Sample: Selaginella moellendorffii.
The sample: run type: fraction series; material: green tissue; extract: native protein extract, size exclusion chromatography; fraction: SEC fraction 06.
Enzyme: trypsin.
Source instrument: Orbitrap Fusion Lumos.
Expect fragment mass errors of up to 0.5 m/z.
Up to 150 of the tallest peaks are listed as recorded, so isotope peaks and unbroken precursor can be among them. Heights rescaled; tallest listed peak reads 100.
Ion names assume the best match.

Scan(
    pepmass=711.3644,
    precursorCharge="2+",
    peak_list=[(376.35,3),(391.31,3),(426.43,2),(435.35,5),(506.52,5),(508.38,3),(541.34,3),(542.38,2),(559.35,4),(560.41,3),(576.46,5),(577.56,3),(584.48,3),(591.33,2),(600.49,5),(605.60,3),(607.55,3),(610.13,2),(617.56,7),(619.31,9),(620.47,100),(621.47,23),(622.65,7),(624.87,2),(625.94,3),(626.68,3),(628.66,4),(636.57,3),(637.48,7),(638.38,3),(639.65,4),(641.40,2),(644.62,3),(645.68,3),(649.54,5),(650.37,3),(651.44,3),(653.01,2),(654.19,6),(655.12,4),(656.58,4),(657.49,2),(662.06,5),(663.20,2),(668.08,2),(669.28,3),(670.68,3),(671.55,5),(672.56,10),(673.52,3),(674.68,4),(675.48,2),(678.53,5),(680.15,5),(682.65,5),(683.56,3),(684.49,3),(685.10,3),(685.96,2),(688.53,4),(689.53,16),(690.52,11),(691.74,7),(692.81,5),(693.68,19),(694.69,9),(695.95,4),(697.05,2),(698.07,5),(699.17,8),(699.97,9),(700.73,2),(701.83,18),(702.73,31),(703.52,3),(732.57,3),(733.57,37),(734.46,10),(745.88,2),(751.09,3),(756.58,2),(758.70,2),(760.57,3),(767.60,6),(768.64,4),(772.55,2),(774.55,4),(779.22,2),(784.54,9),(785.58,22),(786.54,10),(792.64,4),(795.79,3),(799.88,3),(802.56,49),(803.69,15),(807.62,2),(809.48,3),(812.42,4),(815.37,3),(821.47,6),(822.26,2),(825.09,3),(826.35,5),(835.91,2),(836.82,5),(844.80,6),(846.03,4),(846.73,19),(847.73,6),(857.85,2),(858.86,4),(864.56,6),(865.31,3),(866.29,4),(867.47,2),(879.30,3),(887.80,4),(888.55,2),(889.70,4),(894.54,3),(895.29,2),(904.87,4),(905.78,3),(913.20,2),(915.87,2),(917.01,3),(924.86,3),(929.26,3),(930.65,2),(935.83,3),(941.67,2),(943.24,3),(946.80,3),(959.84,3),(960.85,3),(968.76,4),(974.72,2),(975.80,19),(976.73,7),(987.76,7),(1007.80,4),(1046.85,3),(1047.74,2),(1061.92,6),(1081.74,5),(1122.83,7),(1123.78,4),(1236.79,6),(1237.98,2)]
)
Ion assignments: {"376.35": "y4", "620.47": "y6", "733.57": "y7", "846.73": "y8", "975.80": "y9", "1236.79": "y11", "619.31": "y11^2", "576.46": "b5", "689.53": "b6", "802.56": "b7", "559.35": "b5-NH3", "784.54": "b7-H2O", "785.58": "b7-NH3", "702.73": "parent-H2O^2", "621.47": "y6 isotope", "734.46": "y7 isotope", "786.54": "b7-NH3 isotope", "803.69": "b7 isotope", "847.73": "y8 isotope", "976.73": "y9 isotope", "1237.98": "y11 isotope"}
Top candidate: GQNFELLPFGSGR (prob. 0.95)
Monoisotopic mass: 1420.7099 Da; Error: +3.0 ppm; Bond coverage: 6 of 12; Measured neutral mass: 1420.714 Da; Order taken from the database: G1-Q2, N3-F4, P8-F9, G10-R13